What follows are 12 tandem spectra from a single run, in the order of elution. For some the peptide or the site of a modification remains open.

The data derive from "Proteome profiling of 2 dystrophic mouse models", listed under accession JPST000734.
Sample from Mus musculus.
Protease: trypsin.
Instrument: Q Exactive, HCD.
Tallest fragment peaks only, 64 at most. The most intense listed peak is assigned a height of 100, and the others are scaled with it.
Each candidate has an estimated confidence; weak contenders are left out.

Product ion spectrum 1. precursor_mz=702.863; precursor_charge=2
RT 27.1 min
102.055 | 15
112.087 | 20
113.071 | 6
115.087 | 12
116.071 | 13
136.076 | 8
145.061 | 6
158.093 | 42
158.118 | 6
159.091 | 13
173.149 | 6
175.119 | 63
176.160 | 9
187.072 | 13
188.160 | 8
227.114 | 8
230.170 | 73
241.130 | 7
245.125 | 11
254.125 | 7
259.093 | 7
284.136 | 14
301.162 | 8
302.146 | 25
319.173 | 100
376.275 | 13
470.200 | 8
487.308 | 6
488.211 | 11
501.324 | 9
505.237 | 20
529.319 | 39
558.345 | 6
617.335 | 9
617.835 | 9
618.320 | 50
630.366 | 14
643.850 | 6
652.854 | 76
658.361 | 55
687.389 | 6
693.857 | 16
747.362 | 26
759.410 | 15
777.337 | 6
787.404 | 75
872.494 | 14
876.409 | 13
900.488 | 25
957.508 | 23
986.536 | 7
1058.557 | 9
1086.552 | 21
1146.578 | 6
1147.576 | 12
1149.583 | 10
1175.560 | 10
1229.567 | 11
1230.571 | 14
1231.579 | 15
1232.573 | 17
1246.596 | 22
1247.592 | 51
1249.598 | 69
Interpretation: (tmt)-AK(succ)EELGEGSR
Confidence in the match: good
Not ruled out: none
Theoretical neutral mass: 1403.7095 Da | Bond coverage: 7 of 9
Labelled peaks: 102.055 imm(E); 112.087 imm(R-17); 145.061 internal GS; 158.093 y1-17; 175.119 y1; 187.072 internal GE; 230.170 tag ion; 245.125 y2-17; 259.093 internal EE; 301.162 y3-18; 302.146 y3-17; 319.173 y3; 488.211 y5-17; 501.324 a2; 505.237 y5; 529.319 b2; 618.320 y6; 630.366 a3; 658.361 b3; 693.857 p-18^2; 747.362 y7; 759.410 a4; 787.404 b4; 872.494 a5; 876.409 y8; 900.488 b5; 957.508 b6; 1058.557 a7; 1086.552 b7

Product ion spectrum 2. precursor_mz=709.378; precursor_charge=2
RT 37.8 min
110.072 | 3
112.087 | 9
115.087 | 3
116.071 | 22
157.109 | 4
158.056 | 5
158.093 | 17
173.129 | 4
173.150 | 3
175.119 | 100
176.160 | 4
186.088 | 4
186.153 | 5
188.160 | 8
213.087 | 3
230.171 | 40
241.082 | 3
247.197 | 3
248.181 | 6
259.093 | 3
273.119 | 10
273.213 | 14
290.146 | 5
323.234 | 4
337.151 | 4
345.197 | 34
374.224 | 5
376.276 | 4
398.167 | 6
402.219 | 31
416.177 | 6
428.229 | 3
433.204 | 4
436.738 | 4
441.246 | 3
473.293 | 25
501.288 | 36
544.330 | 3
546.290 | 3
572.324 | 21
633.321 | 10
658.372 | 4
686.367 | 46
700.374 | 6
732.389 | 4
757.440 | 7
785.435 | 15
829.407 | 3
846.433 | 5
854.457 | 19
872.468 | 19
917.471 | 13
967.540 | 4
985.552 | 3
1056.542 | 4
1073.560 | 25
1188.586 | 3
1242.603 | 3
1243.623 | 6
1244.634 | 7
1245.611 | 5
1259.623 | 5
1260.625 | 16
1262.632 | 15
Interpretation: (tmt)-DGVANVSIE(me)DR
Confidence in the match: good
Not ruled out: none
Theoretical neutral mass: 1416.7412 Da | Bond coverage: 10 of 10
Labelled peaks: 112.087 imm(R-17); 157.109 y1-18; 158.093 y1-17; 175.119 y1; 186.088 internal AN; 230.171 tag ion; 241.082 internal E(me)D-18; 259.093 internal E(me)D; 273.119 y2-17; 290.146 y2; 345.197 b1; 374.224 a2; 402.219 b2; 416.177 y3-17; 433.204 y3; 473.293 a3; 501.288 b3; 544.330 a4; 546.290 y4; 572.324 b4; 633.321 y5; 658.372 a5; 686.367 b5; 700.374 p-18^2; 732.389 y6; 757.440 a6; 785.435 b6; 829.407 y7-17; 846.433 y7; 854.457 b7-18; 872.468 b7; 917.471 y8; 967.540 b8-18; 985.552 b8; 1056.542 y10-17; 1073.560 y10

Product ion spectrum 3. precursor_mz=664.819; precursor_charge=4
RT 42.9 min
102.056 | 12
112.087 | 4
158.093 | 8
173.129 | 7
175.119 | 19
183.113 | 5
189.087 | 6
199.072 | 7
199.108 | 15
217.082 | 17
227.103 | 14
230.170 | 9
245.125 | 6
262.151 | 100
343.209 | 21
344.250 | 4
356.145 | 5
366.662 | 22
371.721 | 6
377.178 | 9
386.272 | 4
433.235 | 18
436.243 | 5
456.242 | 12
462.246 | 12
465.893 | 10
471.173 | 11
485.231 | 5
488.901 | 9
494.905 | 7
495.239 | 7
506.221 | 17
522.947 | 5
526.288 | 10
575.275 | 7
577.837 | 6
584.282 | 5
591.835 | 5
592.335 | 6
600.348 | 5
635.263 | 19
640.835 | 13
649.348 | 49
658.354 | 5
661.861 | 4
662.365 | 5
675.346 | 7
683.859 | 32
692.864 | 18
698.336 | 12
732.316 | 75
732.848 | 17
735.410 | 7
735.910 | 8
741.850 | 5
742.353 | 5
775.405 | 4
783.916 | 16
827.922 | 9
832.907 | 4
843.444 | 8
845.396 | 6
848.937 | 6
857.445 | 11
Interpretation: (tmt)-RMS(ph)REPTLDSISELPEEDSR
Confidence in the match: good
Not ruled out: none
Theoretical neutral mass: 2655.2414 Da | Bond coverage: 12 of 19
Labelled peaks: 102.056 imm(E); 112.087 imm(R-17); 158.093 y1-17; 175.119 y1; 189.087 internal SE-28; 199.072 internal SE-18; 199.108 internal PT; 217.082 internal SE; 227.103 internal EP; 230.170 tag ion; 245.125 y2-17; 262.151 y2; 356.145 internal PEE; 366.662 y6^2; 371.721 b4-98^2; 377.178 y3; 386.272 b1; 436.243 b5-98^2; 465.893 b9^3; 471.173 internal PEED; 485.231 b5^2; 494.905 b10^3; 495.239 b10^3 iso1; 506.221 y4; 575.275 b7-18^2; 584.282 b7^2; 591.835 b8-98^2; 592.335 b8-98^2 iso1; 635.263 y5; 649.348 b9-98^2; 692.864 b10-98^2; 698.336 b9^2; 732.316 y6; 732.848 b10-18^2; 741.850 b10^2; 742.353 b10^2 iso1; 832.907 b12-18^2; 845.396 y7; 857.445 b13-98^2

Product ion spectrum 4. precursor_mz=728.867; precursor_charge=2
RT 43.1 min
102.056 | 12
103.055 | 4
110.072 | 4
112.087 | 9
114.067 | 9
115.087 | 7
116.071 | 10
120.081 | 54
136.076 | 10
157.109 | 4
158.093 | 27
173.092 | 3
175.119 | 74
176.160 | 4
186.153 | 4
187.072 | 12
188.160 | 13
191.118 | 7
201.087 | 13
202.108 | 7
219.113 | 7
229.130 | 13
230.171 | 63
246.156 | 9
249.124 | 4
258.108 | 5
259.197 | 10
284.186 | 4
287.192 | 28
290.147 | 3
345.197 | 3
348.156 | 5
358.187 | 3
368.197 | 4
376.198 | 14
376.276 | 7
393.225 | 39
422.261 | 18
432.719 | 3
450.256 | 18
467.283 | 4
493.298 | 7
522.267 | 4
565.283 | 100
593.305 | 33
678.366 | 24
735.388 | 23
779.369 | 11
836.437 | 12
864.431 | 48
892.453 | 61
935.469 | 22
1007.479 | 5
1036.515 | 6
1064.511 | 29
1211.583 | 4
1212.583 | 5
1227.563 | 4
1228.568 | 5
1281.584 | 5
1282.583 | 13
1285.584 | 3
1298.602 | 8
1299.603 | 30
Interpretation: (tmt)-GYDLGEAEFAR
Confidence in the match: firm
Not ruled out: none
Theoretical neutral mass: 1455.7197 Da | Bond coverage: 10 of 10
Labelled peaks: 102.056 imm(E); 112.087 imm(R-17); 120.081 imm(F); 136.076 imm(Y); 157.109 y1-18; 158.093 y1-17; 173.092 internal EA-28; 175.119 y1; 187.072 internal GE; 191.118 internal FA-28; 201.087 internal EA; 219.113 internal FA; 229.130 y2-17; 230.171 tag ion; 246.156 y2; 258.108 internal GEA; 259.197 a1; 287.192 b1; 348.156 internal AEF; 376.198 y3-17; 393.225 y3; 422.261 a2; 450.256 b2; 522.267 y4; 565.283 b3; 593.305 y5; 678.366 b4; 735.388 b5; 779.369 y7; 836.437 a6; 864.431 b6; 892.453 y8; 935.469 b7; 1007.479 y9; 1036.515 a8; 1064.511 b8; 1211.583 b9; 1212.583 b9 iso1

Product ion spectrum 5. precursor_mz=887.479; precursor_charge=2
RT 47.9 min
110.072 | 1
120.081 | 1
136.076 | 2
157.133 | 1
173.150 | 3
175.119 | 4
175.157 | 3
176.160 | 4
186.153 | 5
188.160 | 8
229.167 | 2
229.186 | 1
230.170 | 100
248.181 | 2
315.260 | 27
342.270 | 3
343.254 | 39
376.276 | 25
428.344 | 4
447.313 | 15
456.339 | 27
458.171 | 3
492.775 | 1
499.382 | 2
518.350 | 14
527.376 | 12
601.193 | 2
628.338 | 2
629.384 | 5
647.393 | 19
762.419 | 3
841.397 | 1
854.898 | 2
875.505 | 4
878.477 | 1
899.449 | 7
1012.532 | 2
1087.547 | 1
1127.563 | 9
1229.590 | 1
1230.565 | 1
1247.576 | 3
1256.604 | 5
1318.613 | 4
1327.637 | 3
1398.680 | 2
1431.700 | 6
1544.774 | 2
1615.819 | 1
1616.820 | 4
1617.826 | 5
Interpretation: (tmt)-ILAC(cam)D(-h2o)DLDEAAK(tmt)
Confidence in the match: tentative
Not ruled out: (tmt)-ILAC(cam)DD(-h2o)LDEAAK(tmt) [tentative]
Same sequence; the site is what is uncertain.
Labelled peaks for the first candidate: 230.170 tag ion; 315.260 a1; 343.254 b1; 376.276 y1; 428.344 a2; 447.313 y2; 456.339 b2; 499.382 a3; 518.350 y3; 527.376 b3; 629.384 y4-18; 647.393 y4; 762.419 y5; 875.505 y6; 878.477 p-18^2; 899.449 b6; 1012.532 b7; 1087.547 y8; 1127.563 b8; 1247.576 y9; 1256.604 b9; 1318.613 y10; 1327.637 b10; 1398.680 b11; 1431.700 y11

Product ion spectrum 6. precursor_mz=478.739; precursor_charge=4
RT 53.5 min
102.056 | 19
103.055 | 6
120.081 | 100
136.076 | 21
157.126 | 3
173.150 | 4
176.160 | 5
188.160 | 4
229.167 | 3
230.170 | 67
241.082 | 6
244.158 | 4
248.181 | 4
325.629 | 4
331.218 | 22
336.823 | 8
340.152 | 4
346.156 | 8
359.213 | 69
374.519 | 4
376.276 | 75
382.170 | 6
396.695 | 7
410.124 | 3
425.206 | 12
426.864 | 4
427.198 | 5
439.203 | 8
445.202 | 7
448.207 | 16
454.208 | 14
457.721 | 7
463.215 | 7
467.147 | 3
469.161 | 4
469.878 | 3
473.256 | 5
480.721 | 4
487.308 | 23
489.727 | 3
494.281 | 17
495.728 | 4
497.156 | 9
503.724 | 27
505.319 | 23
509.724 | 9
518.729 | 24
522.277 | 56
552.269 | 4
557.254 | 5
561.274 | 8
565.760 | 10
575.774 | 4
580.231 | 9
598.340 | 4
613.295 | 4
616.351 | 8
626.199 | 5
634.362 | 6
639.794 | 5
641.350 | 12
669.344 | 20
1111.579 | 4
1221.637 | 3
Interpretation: no reliable match

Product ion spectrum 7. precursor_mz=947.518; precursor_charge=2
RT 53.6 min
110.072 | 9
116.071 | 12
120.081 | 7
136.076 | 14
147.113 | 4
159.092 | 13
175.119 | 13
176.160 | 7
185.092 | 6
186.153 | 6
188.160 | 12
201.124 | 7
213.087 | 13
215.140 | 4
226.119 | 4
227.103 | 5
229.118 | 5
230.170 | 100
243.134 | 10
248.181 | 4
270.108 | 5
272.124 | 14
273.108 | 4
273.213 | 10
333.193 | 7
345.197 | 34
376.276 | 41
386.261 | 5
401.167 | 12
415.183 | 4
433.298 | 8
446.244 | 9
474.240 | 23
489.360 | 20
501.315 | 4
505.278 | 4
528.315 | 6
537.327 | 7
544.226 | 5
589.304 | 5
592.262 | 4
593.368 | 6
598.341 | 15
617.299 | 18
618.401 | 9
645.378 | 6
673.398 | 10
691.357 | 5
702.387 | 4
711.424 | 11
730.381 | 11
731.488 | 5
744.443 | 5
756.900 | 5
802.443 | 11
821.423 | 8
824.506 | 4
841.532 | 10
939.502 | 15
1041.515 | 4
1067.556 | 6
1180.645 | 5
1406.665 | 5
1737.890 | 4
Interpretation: (tmt)-DEE(me)LSC(cam)SVLELK(tmt)
Confidence in the match: good
Not ruled out: none
Theoretical neutral mass: 1893.0171 Da | Bond coverage: 8 of 11
Labelled peaks: 230.170 tag ion; 345.197 b1; 376.276 y1; 446.244 a2; 474.240 b2; 489.360 y2; 589.304 a3; 617.299 b3; 618.401 y3; 702.387 y10-17^2; 730.381 b4; 731.488 y4

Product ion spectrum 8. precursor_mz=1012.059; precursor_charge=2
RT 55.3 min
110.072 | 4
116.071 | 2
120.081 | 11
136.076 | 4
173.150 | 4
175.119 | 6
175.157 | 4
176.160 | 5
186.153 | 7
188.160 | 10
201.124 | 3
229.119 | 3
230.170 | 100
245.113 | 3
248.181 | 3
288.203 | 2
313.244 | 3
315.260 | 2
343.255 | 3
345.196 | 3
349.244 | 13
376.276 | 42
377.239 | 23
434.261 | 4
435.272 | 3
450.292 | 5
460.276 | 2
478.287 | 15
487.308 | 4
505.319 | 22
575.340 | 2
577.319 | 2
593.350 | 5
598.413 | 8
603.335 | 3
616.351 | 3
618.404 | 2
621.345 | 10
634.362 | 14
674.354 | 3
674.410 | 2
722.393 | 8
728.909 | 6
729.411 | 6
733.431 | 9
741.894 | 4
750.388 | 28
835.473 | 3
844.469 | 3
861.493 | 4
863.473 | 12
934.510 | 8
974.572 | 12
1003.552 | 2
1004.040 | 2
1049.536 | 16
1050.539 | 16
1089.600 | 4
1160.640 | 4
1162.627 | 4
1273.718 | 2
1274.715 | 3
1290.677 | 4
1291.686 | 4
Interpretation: (tmt)-FTE(me)ELADLQVEEK(tmt)
Confidence in the match: good
Not ruled out: none
Theoretical neutral mass: 2022.0927 Da | Bond coverage: 12 of 12
Labelled peaks: 120.081 imm(F); 201.124 internal DL-28; 229.119 internal DL; 230.170 tag ion; 245.113 internal TE(me); 349.244 a1; 376.276 y1; 377.239 b1; 450.292 a2; 460.276 b2-18; 478.287 b2; 487.308 y2-18; 505.319 y2; 593.350 a3; 603.335 b3-18; 616.351 y3-18; 621.345 b3; 634.362 y3; 722.393 a4; 733.431 y4; 750.388 b4; 835.473 a5; 844.469 y5-17; 861.493 y5; 863.473 b5; 934.510 b6; 974.572 y6; 1049.536 b7; 1050.539 b7 iso1; 1089.600 y7; 1160.640 y8; 1162.627 b8; 1273.718 y9; 1274.715 y9 iso1; 1290.677 b9; 1291.686 b9 iso1

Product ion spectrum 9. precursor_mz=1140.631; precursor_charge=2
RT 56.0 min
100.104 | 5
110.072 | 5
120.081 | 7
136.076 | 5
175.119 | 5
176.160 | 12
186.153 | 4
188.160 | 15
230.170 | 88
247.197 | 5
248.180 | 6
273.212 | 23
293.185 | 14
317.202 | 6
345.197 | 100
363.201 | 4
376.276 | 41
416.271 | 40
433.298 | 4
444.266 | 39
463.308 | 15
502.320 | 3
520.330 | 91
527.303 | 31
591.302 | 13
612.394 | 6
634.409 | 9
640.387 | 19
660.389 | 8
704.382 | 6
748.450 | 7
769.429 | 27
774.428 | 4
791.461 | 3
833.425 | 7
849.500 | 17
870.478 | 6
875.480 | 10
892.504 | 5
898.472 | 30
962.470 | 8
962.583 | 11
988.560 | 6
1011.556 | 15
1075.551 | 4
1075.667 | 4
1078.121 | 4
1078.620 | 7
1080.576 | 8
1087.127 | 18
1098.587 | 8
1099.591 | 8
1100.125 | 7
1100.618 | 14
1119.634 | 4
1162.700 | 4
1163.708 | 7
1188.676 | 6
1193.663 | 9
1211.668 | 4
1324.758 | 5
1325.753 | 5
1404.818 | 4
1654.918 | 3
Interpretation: (tmt)-DVM(ox)LEELSLLTN(deam)RGSK(tmt)
Confidence in the match: fair
Not ruled out: (tmt)-DVM(ox)LEELSLLTNR(cit)GSK(tmt) [speculative]; (tmt)-DVM(ox)LEELSLLTRN(deam)GSK(tmt) [speculative]
Labelled peaks for the first candidate: 230.170 tag ion; 317.202 a1; 345.197 b1; 376.276 y1; 416.271 a2; 444.266 b2; 463.308 y2; 502.320 y3-18; 520.330 y3; 527.303 b3-64; 591.302 b3; 640.387 b4-64; 704.382 b4; 769.429 b5-64; 774.428 y5-17; 791.461 y5; 833.425 b5; 875.480 y6-17; 892.504 y6; 898.472 b6-64; 962.470 b6; 988.560 y7-17; 1011.556 b7-64; 1075.551 b7; 1098.587 b8-64; 1099.591 b8-64 iso1; 1188.676 y9-17; 1211.668 b9-64; 1324.758 b10-64; 1325.753 b10-64 iso1

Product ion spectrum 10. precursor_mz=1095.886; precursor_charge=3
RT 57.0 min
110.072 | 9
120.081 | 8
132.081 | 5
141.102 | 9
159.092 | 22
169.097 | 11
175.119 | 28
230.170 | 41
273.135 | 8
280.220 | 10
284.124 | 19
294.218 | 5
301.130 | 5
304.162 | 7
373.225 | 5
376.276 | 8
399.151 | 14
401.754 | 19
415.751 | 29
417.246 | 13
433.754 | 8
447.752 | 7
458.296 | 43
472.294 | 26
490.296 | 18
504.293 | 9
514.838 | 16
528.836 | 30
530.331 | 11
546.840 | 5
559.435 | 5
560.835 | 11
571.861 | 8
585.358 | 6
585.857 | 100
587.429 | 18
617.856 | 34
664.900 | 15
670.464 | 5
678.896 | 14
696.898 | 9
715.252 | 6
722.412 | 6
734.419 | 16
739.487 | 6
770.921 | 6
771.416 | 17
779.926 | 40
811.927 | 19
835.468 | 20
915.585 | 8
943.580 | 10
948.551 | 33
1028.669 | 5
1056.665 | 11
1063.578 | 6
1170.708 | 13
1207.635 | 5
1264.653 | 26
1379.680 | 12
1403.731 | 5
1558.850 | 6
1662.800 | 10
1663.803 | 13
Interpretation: (tmt)-K(tmt)M(ox)C(cam)LLNWSDPADDGGSDITGFIIER with an M+1 precursor
Confidence in the match: firm
Not ruled out: none
Theoretical neutral mass: 3283.6259 Da | Bond coverage: 17 of 24
Labelled peaks: 120.081 imm(F); 159.092 imm(W); 175.119 y1; 230.170 tag ion; 284.124 internal DPA; 294.218 b1^2; 304.162 y2; 399.151 internal DPAD; 417.246 y3; 447.752 b3^2; 504.293 b4^2; 530.331 y4; 559.435 a1; 560.835 b5^2; 587.429 b1; 617.856 b6^2; 670.464 b2-64; 734.419 y6; 811.927 b9^2; 835.468 y7; 943.580 b4-64; 948.551 y8; 1056.665 b5-64; 1063.578 y9; 1170.708 b6-64; 1207.635 y11; 1264.653 y12; 1379.680 y13; 1558.850 b9-64; 1662.800 y16; 1663.803 y16 iso1

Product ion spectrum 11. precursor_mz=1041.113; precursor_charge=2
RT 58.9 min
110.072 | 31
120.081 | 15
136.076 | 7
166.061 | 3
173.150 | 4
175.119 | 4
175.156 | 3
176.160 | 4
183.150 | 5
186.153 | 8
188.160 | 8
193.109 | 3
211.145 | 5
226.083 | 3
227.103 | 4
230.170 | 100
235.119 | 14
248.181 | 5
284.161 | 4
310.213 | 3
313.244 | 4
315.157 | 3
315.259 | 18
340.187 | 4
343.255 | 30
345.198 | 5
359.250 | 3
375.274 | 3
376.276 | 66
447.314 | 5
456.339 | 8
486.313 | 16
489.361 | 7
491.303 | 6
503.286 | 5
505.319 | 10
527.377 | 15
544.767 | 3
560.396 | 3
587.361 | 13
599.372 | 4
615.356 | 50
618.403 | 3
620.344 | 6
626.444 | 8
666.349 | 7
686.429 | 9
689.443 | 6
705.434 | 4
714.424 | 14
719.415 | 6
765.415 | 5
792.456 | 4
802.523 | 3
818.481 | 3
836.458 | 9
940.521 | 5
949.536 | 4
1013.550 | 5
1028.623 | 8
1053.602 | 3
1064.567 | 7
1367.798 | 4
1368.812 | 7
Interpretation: (tmt)-IE(me)EVPELPLVVEDK(tmt)
Confidence in the match: good
Not ruled out: none
Theoretical neutral mass: 2080.2073 Da | Bond coverage: 11 of 13
Labelled peaks: 230.170 tag ion; 310.213 internal PLV; 315.259 a1; 340.187 internal PEL; 343.255 b1; 359.250 y1-17; 376.276 y1; 486.313 b2; 491.303 y2; 587.361 a3; 615.356 b3; 620.344 y3; 686.429 a4; 714.424 b4; 719.415 y4; 818.481 y5; 940.521 b6; 1028.623 y7; 1053.602 b7; 1367.798 y10

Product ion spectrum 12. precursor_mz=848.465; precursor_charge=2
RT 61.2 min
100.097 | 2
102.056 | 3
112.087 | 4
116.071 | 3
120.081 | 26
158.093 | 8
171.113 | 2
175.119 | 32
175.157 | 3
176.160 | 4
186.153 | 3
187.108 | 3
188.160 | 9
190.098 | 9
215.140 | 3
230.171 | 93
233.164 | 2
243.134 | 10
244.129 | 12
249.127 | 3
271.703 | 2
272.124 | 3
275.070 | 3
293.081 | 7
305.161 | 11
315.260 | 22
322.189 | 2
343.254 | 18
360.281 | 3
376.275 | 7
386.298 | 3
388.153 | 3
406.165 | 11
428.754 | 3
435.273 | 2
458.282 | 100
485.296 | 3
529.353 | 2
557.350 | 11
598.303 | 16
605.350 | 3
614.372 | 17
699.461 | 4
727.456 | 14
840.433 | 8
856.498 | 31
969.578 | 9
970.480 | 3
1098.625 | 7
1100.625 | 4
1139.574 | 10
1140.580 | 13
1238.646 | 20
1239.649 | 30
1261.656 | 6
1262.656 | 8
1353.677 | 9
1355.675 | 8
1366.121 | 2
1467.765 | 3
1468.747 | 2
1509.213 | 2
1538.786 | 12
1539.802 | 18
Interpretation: (tmt)-LDVGLELEM(diox)LFR
Confidence in the match: good
Not ruled out: none
Theoretical neutral mass: 1694.9116 Da | Bond coverage: 11 of 11
Labelled peaks: 102.056 imm(E); 112.087 imm(R-17); 120.081 imm(F); 158.093 y1-17; 171.113 internal GL; 175.119 y1; 215.140 internal LE-28; 230.171 tag ion; 243.134 internal LE; 272.124 internal DVG; 275.070 internal EM(diox)-18; 293.081 internal EM(diox); 305.161 y2-17; 315.260 a1; 322.189 y2; 343.254 b1; 388.153 internal LEM(diox)-18; 406.165 internal LEM(diox); 435.273 y3; 458.282 b2; 529.353 a3; 557.350 b3; 598.303 y4; 614.372 b4; 699.461 a5; 727.456 b5; 840.433 y6; 856.498 b6; 969.578 b7; 1098.625 b8; 1139.574 y9; 1140.580 y9 iso1; 1238.646 y10; 1261.656 b9; 1262.656 b9 iso1; 1353.677 y11